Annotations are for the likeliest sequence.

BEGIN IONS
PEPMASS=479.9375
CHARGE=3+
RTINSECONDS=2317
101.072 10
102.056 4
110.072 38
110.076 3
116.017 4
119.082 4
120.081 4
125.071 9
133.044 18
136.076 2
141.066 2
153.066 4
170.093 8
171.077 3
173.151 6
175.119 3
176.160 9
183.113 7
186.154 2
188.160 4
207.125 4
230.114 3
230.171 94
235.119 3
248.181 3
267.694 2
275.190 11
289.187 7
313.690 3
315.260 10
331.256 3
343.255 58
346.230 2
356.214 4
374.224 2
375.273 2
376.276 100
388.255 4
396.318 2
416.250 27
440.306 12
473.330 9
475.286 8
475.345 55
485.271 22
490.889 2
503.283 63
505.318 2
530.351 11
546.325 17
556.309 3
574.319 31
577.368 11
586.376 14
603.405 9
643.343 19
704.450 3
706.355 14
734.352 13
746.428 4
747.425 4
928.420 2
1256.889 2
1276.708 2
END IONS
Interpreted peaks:
376.276  y1 +K[TMT6plex]
475.345  y2 +V
603.405  y3 +Q
704.450  y4 +T
416.250  b1 +[TMT6plex]-W
503.283  b2 +S
574.319  b3 +A
734.352  b4 +C[Carbamidomethyl]
586.376  y3-NH3
485.271  b2-H2O
556.309  b3-H2O
388.255  a1
475.286  a2
546.325  a3
706.355  a4
230.114  TQ internal
101.072  imm. Q
133.044  imm. C(cam)
230.171  cleaved tag
Sequences that fit:
- [TMT6plex]-WSAC[Carbamidomethyl]TQVK[TMT6plex] (prob. 99%)
Chemical formula: C58[13C]8H106N14[15N]2O17S; Mass error: +3.8 ppm; Matched intensity: 62%; Bond coverage: 7 of 7; Protein match: Titin (Ttn, A2ASS6); Species: Mus musculus; Stretches of unproven order: none

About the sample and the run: The sample comes from Mus musculus. Proteomics of mouse muscle with chronic mTORC1 stimulation through muscle-specific Tsc1 deletion, with or without PKB/Akt stimulation, compared with controls. The study tests how mTORC1 drives ubiquitin-proteasome system stimulation and muscle atrophy. Experimental condition: material: skeletal muscle. The protein sample was treated with trypsin for digestion. Data acquired on Q Exactive HF.